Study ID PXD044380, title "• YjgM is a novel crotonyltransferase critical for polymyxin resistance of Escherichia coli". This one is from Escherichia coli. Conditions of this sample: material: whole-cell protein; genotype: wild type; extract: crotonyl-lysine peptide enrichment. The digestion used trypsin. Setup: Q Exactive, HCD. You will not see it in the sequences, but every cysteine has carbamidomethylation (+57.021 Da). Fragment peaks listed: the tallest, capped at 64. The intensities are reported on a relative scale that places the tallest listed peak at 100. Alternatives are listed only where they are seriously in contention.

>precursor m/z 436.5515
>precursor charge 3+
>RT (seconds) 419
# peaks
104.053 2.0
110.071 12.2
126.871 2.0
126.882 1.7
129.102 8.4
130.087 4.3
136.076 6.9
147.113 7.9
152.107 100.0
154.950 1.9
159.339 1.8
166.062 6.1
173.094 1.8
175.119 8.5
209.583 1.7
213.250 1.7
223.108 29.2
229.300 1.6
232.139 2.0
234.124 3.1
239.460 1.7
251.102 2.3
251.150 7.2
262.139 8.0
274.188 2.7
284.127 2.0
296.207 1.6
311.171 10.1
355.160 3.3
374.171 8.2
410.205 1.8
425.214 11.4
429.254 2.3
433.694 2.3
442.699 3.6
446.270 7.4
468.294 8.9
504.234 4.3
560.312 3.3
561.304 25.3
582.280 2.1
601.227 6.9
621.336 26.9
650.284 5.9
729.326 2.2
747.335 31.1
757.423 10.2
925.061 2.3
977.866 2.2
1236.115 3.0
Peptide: NK[+68.0262]IHPGEAMDK (firm)
Chemical formula: C56H90N16O18S
Monoisotopic mass: 1306.6340 Da
Precursor mass error: -1.0 ppm
Bonds covered: 6 of 10
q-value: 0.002
Residues whose order the peaks leave open: N1-K2, G6-M9
Explained peaks: 104.053 [imm(M)], 110.071 [imm(H)], 129.102 [y1-18], 130.087 [y1-17], 147.113 [y1], 262.139 [y2], 311.171 [b2], 355.160 [internal PGEA], 374.171 [y7(2+)], 433.694 [y8-18(2+)], 442.699 [y8(2+)], 601.227 [internal PGEAMD], 650.284 [y6], 729.326 [y7-18], 747.335 [y7]